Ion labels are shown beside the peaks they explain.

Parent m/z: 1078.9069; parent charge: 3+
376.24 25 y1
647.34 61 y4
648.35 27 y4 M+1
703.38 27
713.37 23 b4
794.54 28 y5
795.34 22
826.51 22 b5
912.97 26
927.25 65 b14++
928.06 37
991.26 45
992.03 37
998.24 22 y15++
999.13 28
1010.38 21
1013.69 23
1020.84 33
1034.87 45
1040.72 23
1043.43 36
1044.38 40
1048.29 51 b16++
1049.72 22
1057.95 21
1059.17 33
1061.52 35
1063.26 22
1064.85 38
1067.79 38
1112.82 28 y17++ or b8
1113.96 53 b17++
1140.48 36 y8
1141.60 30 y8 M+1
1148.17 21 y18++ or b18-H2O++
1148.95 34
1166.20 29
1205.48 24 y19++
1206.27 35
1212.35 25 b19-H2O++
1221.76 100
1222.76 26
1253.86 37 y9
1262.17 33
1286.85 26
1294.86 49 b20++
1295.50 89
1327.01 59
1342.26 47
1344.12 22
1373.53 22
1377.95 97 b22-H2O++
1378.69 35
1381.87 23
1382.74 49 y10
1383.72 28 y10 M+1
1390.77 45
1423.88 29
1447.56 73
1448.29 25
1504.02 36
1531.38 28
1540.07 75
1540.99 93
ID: [+229.1629]-LLQELNATQFNITDEIMSQFPSSK[+229.1629], carrying a sodium ion in place of a proton (+21.982 Da) at an undetermined site
Estimated confidence: low, 40%

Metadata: The sample comes from Homo sapiens. Proteomic profiling of formalin-fixed paraffin-embedded tumour specimens from 321 soft tissue sarcoma patients across 11 histological subtypes, to find molecular subgroups and prognostic signatures. Samples were multiplexed with TMT 11-plex alongside a pooled reference channel and fractionated, so each run holds a mix of patients. Recorded for this sample: material: formalin-fixed paraffin-embedded tumour tissue; clinical group: soft tissue sarcoma; mixed: 10 sarcoma patient samples plus pooled reference; fraction: high-pH fraction 05. Protein digestion was performed with trypsin. Spectra were recorded on Orbitrap Fusion Lumos using CID fragmentation. Fragment masses are of low resolution, good to about 0.5 m/z.